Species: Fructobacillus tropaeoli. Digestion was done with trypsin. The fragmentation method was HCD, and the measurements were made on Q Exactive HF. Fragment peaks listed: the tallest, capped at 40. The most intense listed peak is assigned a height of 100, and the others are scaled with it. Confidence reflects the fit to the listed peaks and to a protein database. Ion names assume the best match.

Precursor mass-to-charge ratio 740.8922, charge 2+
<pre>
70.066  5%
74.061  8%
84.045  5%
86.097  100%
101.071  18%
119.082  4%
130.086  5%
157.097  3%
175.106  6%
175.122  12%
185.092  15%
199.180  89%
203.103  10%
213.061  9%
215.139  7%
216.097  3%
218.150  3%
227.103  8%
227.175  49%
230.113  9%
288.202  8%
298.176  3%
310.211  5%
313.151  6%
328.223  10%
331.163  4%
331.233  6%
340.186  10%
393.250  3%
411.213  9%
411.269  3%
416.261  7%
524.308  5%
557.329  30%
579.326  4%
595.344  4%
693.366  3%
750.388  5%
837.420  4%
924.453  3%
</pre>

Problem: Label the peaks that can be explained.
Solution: 74.06 (immonium T), 84.05 (immonium Q-NH3), 86.10 (immonium L/I), 101.07 (immonium Q), 175.11 (internal TT-CO), 175.12 (y1), 185.09 (internal TT-H2O), 199.18 (a2), 203.10 (internal TT), 215.14 (internal IT), 216.10 (internal QS), 227.18 (b2), 230.11 (internal TQ), 288.20 (y2), 310.21 (b3-H2O), 313.15 (internal TTQ-H2O), 328.22 (b3), 331.16 (internal TTQ), 416.26 (y3), 557.33 (b5), 579.33 (y4), 693.37 (y5), 750.39 (y6), 837.42 (y7), 924.45 (y8)

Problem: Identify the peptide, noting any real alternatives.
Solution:
- IITTQSSGNYQIR (0.99)

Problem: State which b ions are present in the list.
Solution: b2, b3 and b5.

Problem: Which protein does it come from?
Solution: Glycosyltransferase involved in cell wall bisynthesis (RfaB) (R53137_KAKDMLNK_00289, A0ABN9YKS3), residues 101 to 113 (shared; other genes: 1).